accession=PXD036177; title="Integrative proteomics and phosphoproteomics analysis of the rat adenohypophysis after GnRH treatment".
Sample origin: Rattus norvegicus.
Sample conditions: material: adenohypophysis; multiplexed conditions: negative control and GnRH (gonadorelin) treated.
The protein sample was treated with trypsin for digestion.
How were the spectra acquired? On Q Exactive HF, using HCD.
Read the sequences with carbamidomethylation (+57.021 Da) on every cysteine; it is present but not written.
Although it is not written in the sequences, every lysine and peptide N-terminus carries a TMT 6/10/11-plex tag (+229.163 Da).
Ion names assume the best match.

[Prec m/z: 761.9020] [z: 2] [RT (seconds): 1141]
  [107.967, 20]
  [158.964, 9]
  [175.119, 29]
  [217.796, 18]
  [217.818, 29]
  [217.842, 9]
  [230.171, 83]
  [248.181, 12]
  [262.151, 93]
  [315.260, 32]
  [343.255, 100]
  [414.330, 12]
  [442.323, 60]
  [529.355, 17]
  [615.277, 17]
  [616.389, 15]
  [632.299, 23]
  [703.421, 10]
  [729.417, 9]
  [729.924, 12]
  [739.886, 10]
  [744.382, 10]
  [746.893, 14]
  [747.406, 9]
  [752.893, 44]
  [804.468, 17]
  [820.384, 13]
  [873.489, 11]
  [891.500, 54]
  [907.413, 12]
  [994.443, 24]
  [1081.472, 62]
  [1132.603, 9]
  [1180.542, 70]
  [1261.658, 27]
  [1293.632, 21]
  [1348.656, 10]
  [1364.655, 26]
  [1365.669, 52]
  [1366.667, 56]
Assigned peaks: 175.119 = y1 +R; 262.151 = y2 +S; 632.299 = y6; 820.384 = y8 +TS; 907.413 = y9 +S; 994.443 = y10 +S; 1081.472 = y11 +S; 1180.542 = y12 +V; 343.255 = b1 +L; 442.323 = b2 +V; 529.355 = b3 +S; 616.389 = b4 +S; 703.421 = b5 +S; 804.468 = b6 +T; 891.500 = b7 +S; 1132.603 = b10 +PGS; 1261.658 = b11 +E; 615.277 = y6-17; 873.489 = b7-18; 315.260 = a1; 414.330 = a2; 752.893 = prec-18^2+; 230.171 = whole tag
Possible peptides: {"LVSSSTSPGSESR": 0.99}
Mods: only the fixed ones | Precursor error: +3.7 ppm | Explained intensity: 72% | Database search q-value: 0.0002 | Source protein: Chondroitin sulfate proteoglycan 4B (Cspg4b, D4AE71) | Location: 945-957 | Taxon: Rattus norvegicus